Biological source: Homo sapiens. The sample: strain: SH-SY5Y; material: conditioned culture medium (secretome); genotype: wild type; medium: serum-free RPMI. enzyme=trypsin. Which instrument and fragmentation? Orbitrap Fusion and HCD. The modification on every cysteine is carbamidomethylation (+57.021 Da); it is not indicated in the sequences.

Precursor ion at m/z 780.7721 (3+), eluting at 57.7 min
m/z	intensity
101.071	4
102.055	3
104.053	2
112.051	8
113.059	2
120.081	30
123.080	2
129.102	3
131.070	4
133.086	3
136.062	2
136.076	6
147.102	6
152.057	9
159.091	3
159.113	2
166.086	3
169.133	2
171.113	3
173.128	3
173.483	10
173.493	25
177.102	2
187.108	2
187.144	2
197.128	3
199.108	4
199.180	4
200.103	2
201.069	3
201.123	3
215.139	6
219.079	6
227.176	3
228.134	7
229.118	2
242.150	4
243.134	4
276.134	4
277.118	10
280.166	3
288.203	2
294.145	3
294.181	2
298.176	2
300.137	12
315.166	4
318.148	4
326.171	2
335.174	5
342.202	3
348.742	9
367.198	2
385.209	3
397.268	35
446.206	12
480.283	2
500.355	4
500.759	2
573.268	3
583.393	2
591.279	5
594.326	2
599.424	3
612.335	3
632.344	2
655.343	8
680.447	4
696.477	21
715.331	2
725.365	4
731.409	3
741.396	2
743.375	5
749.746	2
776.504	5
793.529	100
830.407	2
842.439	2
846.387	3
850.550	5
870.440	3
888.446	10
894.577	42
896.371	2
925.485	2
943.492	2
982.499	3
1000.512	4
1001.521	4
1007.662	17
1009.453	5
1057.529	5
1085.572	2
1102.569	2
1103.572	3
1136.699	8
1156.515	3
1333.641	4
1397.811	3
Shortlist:
  MSVQPTVSLGGFEITPPVVLRL (99%)
PTMs: none
Molecular formula: C107H178N26O30S
Monoisotopic mass: 2339.2923 Da
Mass error: +0.9 ppm
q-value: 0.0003
Specificity: one end was not made by the enzyme
Assignments:
y(2)	288.203
y(4)	500.355
y(5)	599.424
y(6)	696.477
y(6)^2	348.742
y(7)	793.529
y(7)^2	397.268
y(8)	894.577
y(9)	1007.662
y(10)	1136.699
y(13)	1397.811
b(2)	219.079
b(3)	318.148
b(4)	446.206
b(7)	743.375
b(8)	830.407
b(9)	943.492
b(10)	1000.512
b(11)	1057.529
b(13)	1333.641
y(7)-17	776.504
b(2)-18	201.069
b(3)-18	300.137
b(7)-18	725.365
b(9)-18	925.485
b(10)-18	982.499
internal SV-28	159.113
internal PV-28	169.133
internal LG	171.113
internal TV-28	173.128
internal SV	187.108
internal IT-28	187.144
internal PV	197.128
internal PT	199.108
internal TV	201.123
internal IT	215.139
internal VQ	228.134
internal EI	243.134
internal FE	277.118
internal PTV-18	280.166
internal PPV	294.181
internal PTV	298.176
internal SVQ	315.166
internal PTVS	385.209
imm(Q)	101.071
imm(E)	102.055
imm(M)	104.053
imm(F)	120.081
b(10) 13C	1001.521